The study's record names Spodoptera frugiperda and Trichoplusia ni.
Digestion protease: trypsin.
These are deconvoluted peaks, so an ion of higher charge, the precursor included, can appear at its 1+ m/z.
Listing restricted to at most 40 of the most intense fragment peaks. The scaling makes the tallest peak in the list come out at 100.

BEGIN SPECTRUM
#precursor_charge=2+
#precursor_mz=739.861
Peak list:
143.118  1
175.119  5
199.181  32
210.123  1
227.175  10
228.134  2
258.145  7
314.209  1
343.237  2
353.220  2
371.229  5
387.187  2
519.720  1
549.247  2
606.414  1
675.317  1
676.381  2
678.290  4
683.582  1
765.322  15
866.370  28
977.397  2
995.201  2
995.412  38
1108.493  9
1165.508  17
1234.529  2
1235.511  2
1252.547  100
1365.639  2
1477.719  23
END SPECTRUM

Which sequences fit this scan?
1. IISGLETSEENMR: firm

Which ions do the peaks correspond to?
y1+ (175.119) | a2+ (199.181) | b2+ (227.175) | internal ISG (258.145) | b3+ (314.209) | a4+ (343.237) | b4-H2O+ (353.220) | b4+ (371.229) | internal SGLE (387.187) | y4+ (549.247) | y5+ (678.290) | y6+ (765.322) | y7+ (866.370) | y8-H2O+ (977.397) | y8+ (995.412) | y9+ (1108.493) | y10+ (1165.508) | y11-H2O+ (1234.529) | y11-NH3+ (1235.511) | y11+ (1252.547) | y12+ (1365.639)

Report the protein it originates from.
SFRICE_001399 (SFRICE_001399, A0A2H1V4X7, Spodoptera frugiperda), residues 328 to 340 (not unique: other genes encoding it, 2).

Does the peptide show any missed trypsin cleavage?
None.